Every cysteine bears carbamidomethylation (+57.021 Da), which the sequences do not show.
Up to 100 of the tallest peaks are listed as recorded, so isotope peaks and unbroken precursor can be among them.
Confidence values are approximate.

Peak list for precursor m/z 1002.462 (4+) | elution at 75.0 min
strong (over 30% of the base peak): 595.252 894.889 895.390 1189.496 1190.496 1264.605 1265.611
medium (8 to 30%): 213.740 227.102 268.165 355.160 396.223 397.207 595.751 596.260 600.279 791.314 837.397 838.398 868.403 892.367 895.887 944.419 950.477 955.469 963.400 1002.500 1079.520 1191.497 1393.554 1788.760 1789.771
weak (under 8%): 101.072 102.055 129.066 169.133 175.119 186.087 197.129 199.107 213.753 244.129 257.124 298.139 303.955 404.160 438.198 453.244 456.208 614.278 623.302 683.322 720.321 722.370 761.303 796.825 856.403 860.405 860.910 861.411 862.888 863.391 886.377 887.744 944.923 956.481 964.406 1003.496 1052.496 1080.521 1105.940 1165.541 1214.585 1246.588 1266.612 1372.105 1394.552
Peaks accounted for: y(1) = 175.12 | y(6) = 791.31 | y(7) = 892.37 | y(8) = 963.40 | y(10) = 1189.50 | y(10)++ = 595.25 | y(12) = 1393.55 | y(13)++ = 761.30 | y(14)++ = 796.83 | y(16) = 1788.76 | y(16)++ = 894.89 | y(17)++ = 944.42 | y(25)++ = 1372.11 | b(2) = 197.13 | b(3) = 268.17 | b(4) = 397.21 | b(7) = 722.37 | b(8) = 837.40 | b(9) = 950.48 | b(10) = 1079.52 | b(12) = 1264.61 | y(16)-CH4SO++ = 862.89 | y(16)-NH3++ = 886.38 | b(12)-H2O = 1246.59 | a(2) = 169.13 | GQ internal = 186.09 | EP-CO internal = 199.11 | EP internal = 227.10 | AQG internal = 257.12 | PAE internal = 298.14 | QPE internal = 355.16 | PVAQ internal = 396.22 | AQGM[Oxidation] internal = 404.16 | PVAQG internal = 453.24 | PEQT internal = 456.21 | PVAQGM[Oxidation] internal = 600.28 | PEQTGT internal = 614.28 | PAEPLD internal = 623.30 | PLDDLE internal = 683.32 | imm Q = 101.07 | imm E = 102.06 | y(10)++ isotope = 595.75 | b(8) isotope = 838.40 | y(16)-CH4SO++ isotope = 863.39 | y(16)++ isotope = 895.39 | y(16)++ 2nd isotope = 895.89 | y(17)++ isotope = 944.92 | y(8) isotope = 964.41 | b(10) isotope = 1080.52 | y(10) isotope = 1190.50 | y(10) 2nd isotope = 1191.50 | b(12) isotope = 1265.61 | b(12) 2nd isotope = 1266.61 | y(12) isotope = 1394.55 | y(16) isotope = 1789.77
Proposed peptide: VPAEPLDDLEGQPEQTGTLEVPVAQGM[Oxidation]PEATEQDEDR (confidence 0.98)
PTMs: oxidation on M27 | Chemical formula: C167H264N44O68S | Share of listed intensity explained: 83% | Cleavages seen: 18 of 36 | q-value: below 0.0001 | Protein: Nestin (Nes, Q6P5H2) | Precursor neutral mass: 4005.819 Da | Order taken from the database: V1-P2, P5-D7, G11-Q12, P13-E20, P22-V23, G26-M27, P28-E29, E32-D36

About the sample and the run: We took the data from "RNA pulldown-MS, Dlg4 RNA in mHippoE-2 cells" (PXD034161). Organism: Mus musculus. Recorded for this sample: strain: mHippoE-2; material: hippocampal cell line lysate; extract: RNA pulldown, streptavidin-agarose, biotin elution. The digest was prepared with trypsin. What were the spectra measured on? Q Exactive HF.